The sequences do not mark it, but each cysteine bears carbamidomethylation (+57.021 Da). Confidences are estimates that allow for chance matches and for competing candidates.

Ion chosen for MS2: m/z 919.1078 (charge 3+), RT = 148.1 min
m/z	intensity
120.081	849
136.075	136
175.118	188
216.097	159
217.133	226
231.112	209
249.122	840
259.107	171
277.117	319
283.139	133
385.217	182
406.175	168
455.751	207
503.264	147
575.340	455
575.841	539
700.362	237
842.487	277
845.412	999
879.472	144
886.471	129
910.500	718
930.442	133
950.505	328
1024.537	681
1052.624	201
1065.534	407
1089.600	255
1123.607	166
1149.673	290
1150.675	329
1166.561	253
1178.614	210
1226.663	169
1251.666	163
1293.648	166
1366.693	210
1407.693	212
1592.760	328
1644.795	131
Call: EFFGSSQLSQFMDQVNPLSEVTHK 90%
Elemental formula: C122H183N31O40S; Theoretical neutral mass: 2754.2959 Da; Precursor mass error: +2.0 ppm; Matched intensity: 46%; Backbone bonds with an ion: 11 of 23
Fragment ions: y3 = 385.217; y6 = 700.362; y8 = 910.500; y8^2 = 455.751; y9 = 1024.537; y10 = 1123.607; y11 = 1251.666; y12 = 1366.693; y14 = 1644.795; y16^2 = 930.442; y21^2 = 1166.561; b2 = 277.117; b2-H2O = 259.107; b3-H2O = 406.175; a2 = 249.122; internal SQ = 216.097; immonium F = 120.081

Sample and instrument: Recorded for this sample: organism: microbial mat metagenome (Epsilon- and Gammaproteobacteria); material: filamentous microbial biofilm; setting: shallow-water marine gas vent, about 3 m depth; extract: total protein, Laemmli buffer and urea, in-gel trypsin digest; method: label-free nanoLC-MS/MS, C18, Q Exactive HF, data-dependent acquisition. Cleaved with trypsin.